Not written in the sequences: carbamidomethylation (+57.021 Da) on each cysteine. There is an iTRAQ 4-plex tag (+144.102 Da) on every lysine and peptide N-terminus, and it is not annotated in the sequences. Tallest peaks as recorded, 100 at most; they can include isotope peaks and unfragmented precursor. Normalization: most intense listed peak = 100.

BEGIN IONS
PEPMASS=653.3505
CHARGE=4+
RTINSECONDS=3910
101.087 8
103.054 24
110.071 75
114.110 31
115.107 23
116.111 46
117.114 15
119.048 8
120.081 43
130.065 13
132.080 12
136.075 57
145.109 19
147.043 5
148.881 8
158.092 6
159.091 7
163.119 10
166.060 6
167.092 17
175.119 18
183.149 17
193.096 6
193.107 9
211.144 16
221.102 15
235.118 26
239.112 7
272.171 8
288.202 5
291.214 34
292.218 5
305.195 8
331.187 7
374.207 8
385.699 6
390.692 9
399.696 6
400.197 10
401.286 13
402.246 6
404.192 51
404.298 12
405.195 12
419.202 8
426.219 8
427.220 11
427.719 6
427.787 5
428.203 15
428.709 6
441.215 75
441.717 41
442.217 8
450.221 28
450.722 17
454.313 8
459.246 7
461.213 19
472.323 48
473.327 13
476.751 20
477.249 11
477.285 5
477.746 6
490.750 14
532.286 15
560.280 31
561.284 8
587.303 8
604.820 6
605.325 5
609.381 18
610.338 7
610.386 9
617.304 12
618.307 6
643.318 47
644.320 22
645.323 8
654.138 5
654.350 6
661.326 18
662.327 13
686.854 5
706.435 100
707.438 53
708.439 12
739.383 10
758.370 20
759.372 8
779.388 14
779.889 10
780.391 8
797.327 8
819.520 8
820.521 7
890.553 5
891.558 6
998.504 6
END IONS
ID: SGDGVTHTVPIYEGYALPHAILR [99%]
Mass error: +0.2 ppm | Bonds covered: 17 of 22 | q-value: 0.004 | Order not fixed by the main ion series: S1-D3, P10-I11, Y12-G14
Annotation: 175.119 (y1) | 288.202 (y2) | 401.286 (y3) | 472.323 (y4) | 609.381 (y5) | 305.195 (y5^2+) | 706.435 (y6) | 819.520 (y7) | 890.553 (y8) | 404.192 (b3) | 461.213 (b4) | 560.280 (b5) | 661.326 (b6) | 399.696 (b7^2+) | 450.221 (b8^2+) | 998.504 (b9) | 604.820 (b11^2+) | 779.388 (b14^2+) | 158.092 (y1-NH3) | 454.313 (y4-H2O) | 643.318 (b6-H2O) | 390.692 (b7-H2O^2+) | 441.215 (b8-H2O^2+) | 490.750 (b9-H2O^2+) | 532.286 (a5) | 183.149 (internal PI-CO) | 211.144 (internal PI) | 221.102 (internal TH-H2O) | 235.118 (internal PH) | 239.112 (internal TH) | 374.207 (internal PIY) | 110.071 (imm(H)) | 136.075 (imm(Y)) | 145.109 (whole tag) | 114.110 (reporter ion) | 115.107 (reporter ion) | 116.111 (reporter ion) | 117.114 (reporter ion) | 405.195 (b3 13C) | 441.717 (b8-H2O^2+ 13C) | 442.217 (b8-H2O^2+ 13C2) | 450.722 (b8^2+ 13C) | 473.327 (y4 13C) | 561.284 (b5 13C) | 605.325 (b11^2+ 13C) | 610.386 (y5 13C) | 644.320 (b6-H2O 13C) | 645.323 (b6-H2O 13C2) | 662.327 (b6 13C) | 707.438 (y6 13C) | 708.439 (y6 13C2) | 779.889 (b14^2+ 13C) | 780.391 (b14^2+ 13C2) | 820.521 (y7 13C)

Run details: The sample under study is from Homo sapiens. Experimental condition: material: brain vessel tissue; groups in itraq mix: control and three intracranial aneurysm subgroups (pooled). Enzyme: trypsin. The spectra come from LTQ Orbitrap, and fragmentation was by HCD.